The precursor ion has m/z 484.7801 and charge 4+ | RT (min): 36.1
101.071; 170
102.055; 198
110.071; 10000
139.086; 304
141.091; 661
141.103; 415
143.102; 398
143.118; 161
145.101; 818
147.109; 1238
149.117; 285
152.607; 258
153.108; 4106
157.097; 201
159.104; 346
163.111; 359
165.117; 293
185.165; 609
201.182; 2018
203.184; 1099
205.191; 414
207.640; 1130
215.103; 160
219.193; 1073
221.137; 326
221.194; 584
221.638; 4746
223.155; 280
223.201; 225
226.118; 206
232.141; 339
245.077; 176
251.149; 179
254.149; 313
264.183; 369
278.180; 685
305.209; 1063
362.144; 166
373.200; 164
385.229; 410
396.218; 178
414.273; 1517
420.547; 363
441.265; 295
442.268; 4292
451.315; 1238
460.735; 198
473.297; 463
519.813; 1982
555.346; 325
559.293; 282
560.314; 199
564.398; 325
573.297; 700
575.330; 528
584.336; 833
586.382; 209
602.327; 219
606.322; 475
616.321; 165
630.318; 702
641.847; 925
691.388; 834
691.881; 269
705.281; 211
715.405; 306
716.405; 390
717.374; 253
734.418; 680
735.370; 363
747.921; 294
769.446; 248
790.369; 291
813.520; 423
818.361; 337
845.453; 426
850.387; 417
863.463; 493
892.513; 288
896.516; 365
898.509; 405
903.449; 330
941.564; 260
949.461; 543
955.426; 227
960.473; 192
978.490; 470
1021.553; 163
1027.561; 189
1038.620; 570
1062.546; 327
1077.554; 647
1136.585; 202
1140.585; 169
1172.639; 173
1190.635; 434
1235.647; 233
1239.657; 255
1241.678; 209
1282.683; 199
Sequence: unassigned
Neutral mass: 1935.091 Da

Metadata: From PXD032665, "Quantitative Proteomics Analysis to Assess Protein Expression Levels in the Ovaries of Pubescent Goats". In terms of species, the sample is from Capra hircus. Conditions of this sample: strain: Anhui white goat; material: ovary; itraq mix: prepubertal and pubertal ovaries. Digest: trypsin. The experiment used Q Exactive HF as its mass spectrometer.